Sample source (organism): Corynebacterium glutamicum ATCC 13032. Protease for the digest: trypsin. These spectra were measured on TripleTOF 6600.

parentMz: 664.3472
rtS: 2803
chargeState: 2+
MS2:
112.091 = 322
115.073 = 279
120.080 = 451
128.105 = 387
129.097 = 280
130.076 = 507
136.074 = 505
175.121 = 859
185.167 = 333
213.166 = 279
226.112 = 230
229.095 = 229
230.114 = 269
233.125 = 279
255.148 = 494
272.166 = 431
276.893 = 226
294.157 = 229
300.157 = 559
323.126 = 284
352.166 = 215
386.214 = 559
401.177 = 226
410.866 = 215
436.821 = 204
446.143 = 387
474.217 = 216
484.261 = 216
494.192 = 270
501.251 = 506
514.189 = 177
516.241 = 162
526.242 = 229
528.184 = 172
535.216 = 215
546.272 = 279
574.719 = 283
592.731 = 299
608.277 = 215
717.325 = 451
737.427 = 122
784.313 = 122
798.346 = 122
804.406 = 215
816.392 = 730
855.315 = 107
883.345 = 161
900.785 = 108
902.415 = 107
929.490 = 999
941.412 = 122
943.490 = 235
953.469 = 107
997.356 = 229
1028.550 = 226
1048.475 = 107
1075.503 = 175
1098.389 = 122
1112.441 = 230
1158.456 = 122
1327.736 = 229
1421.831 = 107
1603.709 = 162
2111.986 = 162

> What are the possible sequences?
ADLVIVTDDNPR - high

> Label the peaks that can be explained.
y1 (175.121), y2-17 (255.148), a3 (272.166), b3 (300.157), y3 (386.214), y4 (501.251), y6 (717.325), y7 (816.392), y8 (929.490), y9 (1028.550)

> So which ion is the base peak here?
Ion: y8. m/z: 929.490. Corresponds to the last 8 residues (IVTDDNPR), charge 1+.

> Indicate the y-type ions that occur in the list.
y1, y3, y4, y6, y7, y8 and y9.

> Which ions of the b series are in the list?
b3.

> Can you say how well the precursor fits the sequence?
theoretical_mz=664.3462; error=+1.4 ppm.